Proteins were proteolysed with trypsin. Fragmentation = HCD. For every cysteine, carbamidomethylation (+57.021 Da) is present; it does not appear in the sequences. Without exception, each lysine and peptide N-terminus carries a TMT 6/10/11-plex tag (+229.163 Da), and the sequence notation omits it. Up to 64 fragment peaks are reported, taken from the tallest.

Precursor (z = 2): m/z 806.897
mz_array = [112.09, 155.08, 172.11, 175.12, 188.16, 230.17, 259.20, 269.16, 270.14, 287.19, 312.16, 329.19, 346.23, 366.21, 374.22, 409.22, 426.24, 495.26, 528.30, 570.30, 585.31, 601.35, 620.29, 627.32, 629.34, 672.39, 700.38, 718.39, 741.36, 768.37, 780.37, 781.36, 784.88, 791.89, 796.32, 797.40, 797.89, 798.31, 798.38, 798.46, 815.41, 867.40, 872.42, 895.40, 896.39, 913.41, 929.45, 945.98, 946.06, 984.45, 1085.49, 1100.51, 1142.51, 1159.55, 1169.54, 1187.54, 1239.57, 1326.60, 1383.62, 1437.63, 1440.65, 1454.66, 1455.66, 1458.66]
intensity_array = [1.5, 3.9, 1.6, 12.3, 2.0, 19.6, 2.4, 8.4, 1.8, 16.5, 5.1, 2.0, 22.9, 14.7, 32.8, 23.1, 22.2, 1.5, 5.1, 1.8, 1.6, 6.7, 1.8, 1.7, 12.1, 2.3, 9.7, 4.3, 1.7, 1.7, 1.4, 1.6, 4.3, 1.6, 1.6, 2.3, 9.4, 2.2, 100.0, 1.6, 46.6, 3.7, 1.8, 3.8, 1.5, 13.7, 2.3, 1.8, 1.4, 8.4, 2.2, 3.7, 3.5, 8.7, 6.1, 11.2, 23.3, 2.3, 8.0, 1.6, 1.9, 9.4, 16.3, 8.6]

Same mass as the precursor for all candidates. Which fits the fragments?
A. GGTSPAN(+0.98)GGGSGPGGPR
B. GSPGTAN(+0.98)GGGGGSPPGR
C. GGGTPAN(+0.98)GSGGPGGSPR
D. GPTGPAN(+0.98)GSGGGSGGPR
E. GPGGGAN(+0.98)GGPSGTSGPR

(B)

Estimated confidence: 99%
Explained peaks: 112.09 (imm. R-NH3) | 155.08 (PG internal) | 175.12 (y1) | 230.17 (cleaved tag) | 259.20 (a1) | 287.19 (b1) | 312.16 (y3-NH3) | 329.19 (y3) | 346.23 (a2) | 374.22 (b2) | 409.22 (y4-NH3) | 426.24 (y4) | 495.26 (y5-H2O) | 528.30 (b4) | 570.30 (y6) | 601.35 (a5) | 620.29 (y15++) | 627.32 (y7) | 629.34 (b5) | 672.39 (a6) | 700.38 (b6) | 741.36 (y9) | 780.37 (y10-H2O) | 781.36 (y10-NH3) | 797.40 (b7-H2O) | 797.89 (p-H2O++) | 798.38 (y10) | 815.41 (b7) | 872.42 (b8) | 895.40 (y11-H2O) | 896.39 (y11-NH3) | 913.41 (y11) | 929.45 (b9) | 984.45 (y12) | 1085.49 (y13) | 1100.51 (b12) | 1142.51 (y14) | 1159.55 (a13) | 1169.54 (b13-H2O) | 1187.54 (b13) | 1239.57 (y15) | 1326.60 (y16)